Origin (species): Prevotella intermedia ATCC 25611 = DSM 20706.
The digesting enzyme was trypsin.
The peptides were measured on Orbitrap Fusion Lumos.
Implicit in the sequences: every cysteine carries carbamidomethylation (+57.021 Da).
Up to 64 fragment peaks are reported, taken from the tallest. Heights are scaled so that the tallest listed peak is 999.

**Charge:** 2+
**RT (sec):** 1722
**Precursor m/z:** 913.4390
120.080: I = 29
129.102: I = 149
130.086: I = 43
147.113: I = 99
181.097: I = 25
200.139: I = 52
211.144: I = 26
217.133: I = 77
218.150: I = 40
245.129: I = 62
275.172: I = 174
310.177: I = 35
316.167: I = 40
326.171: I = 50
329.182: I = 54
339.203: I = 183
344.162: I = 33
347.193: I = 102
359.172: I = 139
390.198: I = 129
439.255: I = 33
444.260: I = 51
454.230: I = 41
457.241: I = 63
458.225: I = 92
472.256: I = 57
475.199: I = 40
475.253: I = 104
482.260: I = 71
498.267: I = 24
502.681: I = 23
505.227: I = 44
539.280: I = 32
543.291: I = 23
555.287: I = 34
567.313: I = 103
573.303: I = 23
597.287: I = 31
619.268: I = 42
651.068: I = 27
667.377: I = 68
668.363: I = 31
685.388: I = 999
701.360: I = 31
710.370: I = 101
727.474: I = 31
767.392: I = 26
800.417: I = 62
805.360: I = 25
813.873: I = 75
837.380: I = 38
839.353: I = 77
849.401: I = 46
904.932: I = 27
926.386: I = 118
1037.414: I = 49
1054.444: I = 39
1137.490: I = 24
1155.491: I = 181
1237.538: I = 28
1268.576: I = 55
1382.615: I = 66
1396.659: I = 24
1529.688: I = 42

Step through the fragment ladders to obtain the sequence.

Precursor record: m/z 913.4390 | charge 2+ | neutral mass 1824.863 Da.

The y ions, taken from the C-terminus, build up from water plus a proton (19.018):
y1 147.113: +128.095 = K
y2 218.150: +71.037 = A
y3 275.172: +57.022 = G
y4 390.198: +115.026 = perhaps D
y5 505.227: +115.029 = D
y6 619.268: +114.041 = N
y8 839.353: +220.085 = perhaps G + Y (order unknown)
y9 926.386: +87.033 = S
y10 1054.444: +128.058 = Q
y11 1155.491: +101.047 = T
y12 1268.576: +113.085 = L/I
y13 1382.615: +114.039 = N
y14 1529.688: +147.073 = F
Spacing between the final y ion and MH+: 296.18 = an unresolved gap

b fragments, read from the N-terminus, starting with one proton (1.007):
b2 200.139: +199.132 = perhaps A + K (order unknown)
b4 444.260: +244.121 = perhaps F + P, or L/I + M (order unknown)

Between the cleavages of b 200.139 and y 1529.688, by the precursor mass: 97.05 = P

Combined: [gap 199.132]PFNLTQS[gap 220.085]ND[gap 115.026]GAK. These steps give only the mass of each gap. Any L could be I.

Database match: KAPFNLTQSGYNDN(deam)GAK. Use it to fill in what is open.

199.132 = KA (calculated 199.132)
220.085 = GY (calculated 220.085)
115.026 = N(deam) (calculated 115.027)
Peptide mass: 1824.864 Da (calculated).

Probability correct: 0.99
Labelled peaks:
* 1155.491 = y11
* 275.172 = y3
* 129.102 = y1-H2O
* 359.172 = internal-PFN
* 390.198 = y4
* 926.386 = y9
* 147.113 = y1
* 839.353 = y8
* 813.873 = y15++
* 1382.615 = y13
* 457.241 = internal-NLTQ
* 472.256 = internal-PFNL
* 1268.576 = y12
* 329.182 = internal-NLT
* 200.139 = b2
* 444.260 = b4
* 1037.414 = y10-NH3
* 505.227 = y5
* 130.086 = y1-NH3
* 1529.688 = y14
* 619.268 = y6
* 316.167 = internal-APF
* 218.150 = y2
* 1054.444 = y10
* 701.360 = internal-PFNLTQ
* 120.080 = imm F
* 904.932 = p-NH3++
* 805.360 = y15-NH3++
* 1137.490 = y11-H2O
* 573.303 = internal-PFNLT